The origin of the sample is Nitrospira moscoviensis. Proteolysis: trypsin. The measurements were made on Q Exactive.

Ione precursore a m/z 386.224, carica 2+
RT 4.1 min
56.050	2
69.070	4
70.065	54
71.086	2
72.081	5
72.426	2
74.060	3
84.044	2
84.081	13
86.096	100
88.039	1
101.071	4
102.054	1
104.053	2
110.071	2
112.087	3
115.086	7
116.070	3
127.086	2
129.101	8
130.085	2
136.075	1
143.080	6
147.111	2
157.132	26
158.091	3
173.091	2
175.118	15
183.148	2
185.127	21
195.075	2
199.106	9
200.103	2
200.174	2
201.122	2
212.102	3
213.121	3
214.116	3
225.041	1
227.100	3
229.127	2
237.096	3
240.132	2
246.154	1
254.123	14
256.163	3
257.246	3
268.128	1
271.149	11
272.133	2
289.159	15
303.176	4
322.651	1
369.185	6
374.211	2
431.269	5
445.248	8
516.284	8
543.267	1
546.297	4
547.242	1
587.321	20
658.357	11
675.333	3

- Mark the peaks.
  175.12 -> y(1) +R, 246.15 -> y(2) +A, 374.21 -> y(3) +Q, 445.25 -> y(4) +A, 516.28 -> y(5) +A, 587.32 -> y(6) +A, 658.36 -> y(7) +A, 185.13 -> b(2) +IA, 256.16 -> b(3) +A, 158.09 -> y(1)-NH3, 229.13 -> y(2)-NH3, 157.13 -> a(2), 115.09 -> internal AA-CO, 143.08 -> internal AA, 200.10 -> internal AQ, 214.12 -> internal AAA, 84.04 -> imm(Q-NH3), 86.10 -> imm(L/I), 101.07 -> imm(Q), 112.09 -> imm(R-NH3)

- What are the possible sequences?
  IAAAAQAR
Conf.: 99%
Other possibilities: none in contention

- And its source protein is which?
  Uncharacterized protein (NITMOv2_0729, A0A0K2G8A3), residues 121 to 128.

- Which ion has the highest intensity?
  The identity of the m/z 86.096 peak is imm(L/I): the immonium ion of leucine or isoleucine.